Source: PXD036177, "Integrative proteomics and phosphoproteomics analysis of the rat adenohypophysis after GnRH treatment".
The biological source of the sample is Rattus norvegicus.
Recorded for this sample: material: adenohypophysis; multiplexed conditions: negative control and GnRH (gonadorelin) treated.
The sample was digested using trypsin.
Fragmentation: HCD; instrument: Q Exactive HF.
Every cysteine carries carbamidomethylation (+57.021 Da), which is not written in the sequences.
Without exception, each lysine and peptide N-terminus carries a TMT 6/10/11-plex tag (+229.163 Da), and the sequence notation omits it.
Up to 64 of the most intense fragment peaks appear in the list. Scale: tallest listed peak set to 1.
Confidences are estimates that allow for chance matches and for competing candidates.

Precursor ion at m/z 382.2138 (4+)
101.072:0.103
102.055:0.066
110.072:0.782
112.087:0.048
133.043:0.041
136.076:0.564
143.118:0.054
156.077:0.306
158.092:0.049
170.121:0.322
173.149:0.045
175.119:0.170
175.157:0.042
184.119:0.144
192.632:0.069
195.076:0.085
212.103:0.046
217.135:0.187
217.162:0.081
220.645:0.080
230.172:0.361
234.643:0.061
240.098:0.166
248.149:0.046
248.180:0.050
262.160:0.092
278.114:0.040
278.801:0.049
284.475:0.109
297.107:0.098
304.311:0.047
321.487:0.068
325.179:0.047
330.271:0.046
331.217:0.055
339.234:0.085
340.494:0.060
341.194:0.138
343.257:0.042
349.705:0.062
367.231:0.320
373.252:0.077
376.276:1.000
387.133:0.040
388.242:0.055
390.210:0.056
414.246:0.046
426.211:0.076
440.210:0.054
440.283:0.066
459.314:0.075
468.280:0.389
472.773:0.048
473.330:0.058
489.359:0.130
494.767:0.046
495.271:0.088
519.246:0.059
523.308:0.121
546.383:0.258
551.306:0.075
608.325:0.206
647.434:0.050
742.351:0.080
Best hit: HQSCHTGIK
Confidence in the match: high, 99%
Formula: C59[13C]8H110N18[15N]2O18S; Matched intensity: 41%; Taxon: Rattus norvegicus; Measured neutral mass: 1524.826 Da; Residues the ladder does not order: S3-C4
Matched peaks: 376.276 (y1); 489.359 (y2); 546.383 (y3); 647.434 (y4); 367.231 (b1); 184.119 (b1^2); 248.149 (b2^2); 742.351 (b4); 440.210 (b5^2); 519.246 (b7^2); 339.234 (a1); 101.072 (imm(Q)); 110.072 (imm(H)); 133.043 (imm(C(cam))); 230.172 (cleaved tag)